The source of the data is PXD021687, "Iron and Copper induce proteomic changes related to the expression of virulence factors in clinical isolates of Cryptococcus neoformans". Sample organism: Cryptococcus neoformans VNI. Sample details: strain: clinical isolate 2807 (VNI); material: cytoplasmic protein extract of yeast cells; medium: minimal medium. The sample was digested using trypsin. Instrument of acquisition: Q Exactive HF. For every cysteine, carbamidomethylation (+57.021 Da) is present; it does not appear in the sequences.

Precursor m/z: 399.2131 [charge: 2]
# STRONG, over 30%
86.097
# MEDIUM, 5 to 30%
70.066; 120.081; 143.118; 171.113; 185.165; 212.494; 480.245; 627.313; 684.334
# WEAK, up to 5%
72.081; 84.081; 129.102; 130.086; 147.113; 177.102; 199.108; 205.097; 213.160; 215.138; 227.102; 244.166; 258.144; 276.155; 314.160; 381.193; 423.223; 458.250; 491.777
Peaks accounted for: 147.113 = y1+ +K, 276.155 = y2+ +E, 423.223 = y3+ +F, 480.245 = y4+ +G, 627.313 = y5+ +F, 314.160 = y5++, 684.334 = y6+ +G, 171.113 = b2+ +LG, 129.102 = y1-H2O+, 130.086 = y1-NH3+, 258.144 = y2-H2O+, 143.118 = a2+, 177.102 = internal GF-CO, 205.097 = internal GF, 84.081 = imm. K-NH3, 86.097 = imm. L/I, 120.081 = imm. F
Proposed peptides:
1. LGFGFEK 99%
Chemical formula: C39H56N8O10
Precursor error: -0.4 ppm
Matched intensity: 87%
Taxon: Cryptococcus neoformans
Order not fixed by the main ion series: none